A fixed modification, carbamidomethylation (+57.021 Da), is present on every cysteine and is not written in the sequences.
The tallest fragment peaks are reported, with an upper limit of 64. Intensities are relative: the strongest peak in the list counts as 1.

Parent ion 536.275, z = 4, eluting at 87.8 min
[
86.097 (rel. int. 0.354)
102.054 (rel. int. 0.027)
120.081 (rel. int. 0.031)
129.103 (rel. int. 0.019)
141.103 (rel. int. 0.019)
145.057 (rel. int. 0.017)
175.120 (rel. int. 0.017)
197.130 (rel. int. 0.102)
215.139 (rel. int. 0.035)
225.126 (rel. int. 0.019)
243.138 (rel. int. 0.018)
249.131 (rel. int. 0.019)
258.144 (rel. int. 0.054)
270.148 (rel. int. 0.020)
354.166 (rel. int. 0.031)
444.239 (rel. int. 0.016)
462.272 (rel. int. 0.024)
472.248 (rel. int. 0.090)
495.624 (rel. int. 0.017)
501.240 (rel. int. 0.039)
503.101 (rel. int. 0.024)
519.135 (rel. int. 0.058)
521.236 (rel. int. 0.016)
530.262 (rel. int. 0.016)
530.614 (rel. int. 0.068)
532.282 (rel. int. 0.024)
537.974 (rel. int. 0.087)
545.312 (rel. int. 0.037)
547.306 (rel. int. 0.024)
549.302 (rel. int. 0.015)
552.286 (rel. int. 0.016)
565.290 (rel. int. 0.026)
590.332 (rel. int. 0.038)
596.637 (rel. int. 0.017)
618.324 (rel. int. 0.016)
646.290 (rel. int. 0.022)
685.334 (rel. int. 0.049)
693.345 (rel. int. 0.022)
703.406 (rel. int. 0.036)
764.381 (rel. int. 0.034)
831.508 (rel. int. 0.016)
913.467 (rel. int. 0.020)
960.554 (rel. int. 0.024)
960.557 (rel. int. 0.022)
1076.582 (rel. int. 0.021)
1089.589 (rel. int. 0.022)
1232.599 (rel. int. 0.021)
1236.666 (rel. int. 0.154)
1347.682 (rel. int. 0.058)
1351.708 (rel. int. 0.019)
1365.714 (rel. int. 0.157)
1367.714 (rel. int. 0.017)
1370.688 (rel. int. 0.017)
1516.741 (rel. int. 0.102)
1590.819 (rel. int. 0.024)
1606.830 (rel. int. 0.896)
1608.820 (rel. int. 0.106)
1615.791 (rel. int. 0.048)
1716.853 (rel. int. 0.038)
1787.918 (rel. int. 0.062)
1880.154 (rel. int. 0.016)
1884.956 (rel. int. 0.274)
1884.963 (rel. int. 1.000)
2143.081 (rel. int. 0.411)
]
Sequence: SGIPATVFHEGMNILERDR
Assignment confidence: secure, 99%
Mods: none
Chemical formula: C92H148N28O29S
Monoisotopic mass: 2141.0688 Da
Explained intensity: 22%
Backbone bonds with an ion: 10 of 18
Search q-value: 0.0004
Peaks accounted for: 86.097 imm L/I, 102.054 imm E, 120.081 imm F, 175.120 y1, 258.144 b3, 270.148 int PAT, 552.286 y9^2, 596.637 y15^3, 618.324 b17^3, 685.334 y11^2, 1232.599 y10, 1516.741 y12, 1615.791 y13, 1716.853 y14, 1787.918 y15, 1884.956 y16

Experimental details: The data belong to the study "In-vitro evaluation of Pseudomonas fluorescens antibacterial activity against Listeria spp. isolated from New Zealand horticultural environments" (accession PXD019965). Organism of origin: Pseudomonas fluorescens. The sample: material: cells; medium: BHI broth; time: 24 h growth; extract: whole-cell lysate, tryptic digest. The digest was prepared with trypsin. The mass spectrometer used for acquisition was TripleTOF 6600.